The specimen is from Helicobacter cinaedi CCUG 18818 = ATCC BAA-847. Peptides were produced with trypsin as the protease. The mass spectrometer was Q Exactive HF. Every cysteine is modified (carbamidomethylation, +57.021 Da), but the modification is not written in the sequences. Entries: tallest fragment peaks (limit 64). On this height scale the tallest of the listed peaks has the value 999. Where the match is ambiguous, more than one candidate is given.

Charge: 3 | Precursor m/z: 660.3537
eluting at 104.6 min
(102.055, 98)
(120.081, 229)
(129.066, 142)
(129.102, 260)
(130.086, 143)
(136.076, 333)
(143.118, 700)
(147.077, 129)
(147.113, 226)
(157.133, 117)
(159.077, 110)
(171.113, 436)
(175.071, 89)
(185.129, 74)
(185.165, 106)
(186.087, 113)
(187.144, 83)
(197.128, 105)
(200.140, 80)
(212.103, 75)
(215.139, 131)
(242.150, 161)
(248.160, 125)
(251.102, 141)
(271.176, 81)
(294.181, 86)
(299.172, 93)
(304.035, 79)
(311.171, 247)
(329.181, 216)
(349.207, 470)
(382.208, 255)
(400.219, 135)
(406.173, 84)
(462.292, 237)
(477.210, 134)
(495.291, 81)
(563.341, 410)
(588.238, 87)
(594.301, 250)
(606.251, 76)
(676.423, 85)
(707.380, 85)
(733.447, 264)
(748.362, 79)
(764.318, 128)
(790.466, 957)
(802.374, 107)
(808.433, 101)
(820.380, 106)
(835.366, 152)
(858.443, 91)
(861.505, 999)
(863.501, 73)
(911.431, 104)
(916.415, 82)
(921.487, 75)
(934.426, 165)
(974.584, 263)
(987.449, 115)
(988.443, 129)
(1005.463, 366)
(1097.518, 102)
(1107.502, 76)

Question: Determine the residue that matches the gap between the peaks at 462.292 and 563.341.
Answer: A residue mass of 101.048, that of threonine (T), matches the observed gap of 101.049.

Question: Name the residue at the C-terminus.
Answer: K (lysine).

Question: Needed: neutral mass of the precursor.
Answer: The m/z less the proton mass (1.00728), all multiplied by 3, is 1978.039 Da.

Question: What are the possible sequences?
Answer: GLASAEYGANALAGGITITTK (confident)

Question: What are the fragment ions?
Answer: 102.055 [imm E], 129.066 [internal-GA], 129.102 [y1-H2O], 130.086 [y1-NH3], 136.076 [imm Y], 143.118 [a2], 147.113 [y1], 157.133 [internal-LA-CO], 159.077 [internal-AS], 171.113 [b2], 185.129 [internal-LA], 186.087 [internal-AN], 187.144 [internal-IT-CO], 197.128 [internal-IT-H2O], 215.139 [internal-IT], 242.150 [b3], 248.160 [y2], 299.172 [internal-NAL], 311.171 [b4-H2O], 329.181 [b4], 349.207 [y3], 382.208 [b5-H2O], 400.219 [b5], 406.173 [internal-YGAN], 462.292 [y4], 563.341 [y5], 676.423 [y6], 733.447 [y7], 790.466 [y8], 802.374 [b9-H2O], 820.380 [b9], 861.505 [y9], 916.415 [b10-H2O], 934.426 [b10], 974.584 [y10], 987.449 [b11-H2O], 988.443 [b11-NH3], 1005.463 [b11]

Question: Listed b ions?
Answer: b2, b3, b4, b5, b9, b10 and b11.

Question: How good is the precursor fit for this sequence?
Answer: The calculated value is m/z 660.3530, and the resulting error is +1.1 ppm.

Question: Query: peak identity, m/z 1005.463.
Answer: At m/z 1005.463 the ion is b11, which denotes the first 11 residues (GLASAEYGANA), charge 1+.

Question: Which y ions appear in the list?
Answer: y1, y2, y3, y4, y5, y6, y7, y8, y9 and y10.